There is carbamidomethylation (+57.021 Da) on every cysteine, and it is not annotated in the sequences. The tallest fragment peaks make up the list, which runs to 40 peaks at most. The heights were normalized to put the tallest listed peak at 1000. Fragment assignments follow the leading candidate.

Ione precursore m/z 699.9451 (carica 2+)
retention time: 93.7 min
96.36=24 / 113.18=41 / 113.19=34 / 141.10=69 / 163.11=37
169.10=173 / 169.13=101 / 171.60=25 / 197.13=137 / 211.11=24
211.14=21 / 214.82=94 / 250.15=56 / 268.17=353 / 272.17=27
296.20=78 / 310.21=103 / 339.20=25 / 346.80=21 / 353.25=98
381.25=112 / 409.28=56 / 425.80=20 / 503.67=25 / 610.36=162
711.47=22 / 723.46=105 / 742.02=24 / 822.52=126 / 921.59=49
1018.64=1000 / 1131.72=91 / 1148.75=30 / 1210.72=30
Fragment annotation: 272.17 (y2), 610.36 (y5), 723.46 (y6), 822.52 (y7), 921.59 (y8), 1018.64 (y9), 1131.72 (y10), 169.10 (b2), 268.17 (b3), 381.25 (b4), 250.15 (b3-H2O), 141.10 (a2), 353.25 (a4), 169.13 (internal PV-CO), 197.13 (internal PV), 211.14 (internal LP), 296.20 (internal PVV), 310.21 (internal PVL), 339.20 (internal PLQ), 409.28 (internal VLPV)
ID: APVLPVVLPLQPR, high
Calculated mass: 1397.8759 Da
Precursor mass error: -0.1 ppm
Bonds covered: 8 of 12
Protein match: Rod outer segment membrane protein 1 (Rom1, P32958)
Organism: Mus musculus

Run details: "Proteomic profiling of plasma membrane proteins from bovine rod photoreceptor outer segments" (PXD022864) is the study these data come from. The study's record names Bos taurus and Mus musculus. Sample conditions: material: retina serial section; section number: 2. Proteins were proteolysed with trypsin. Instrument: Q Exactive HF, HCD.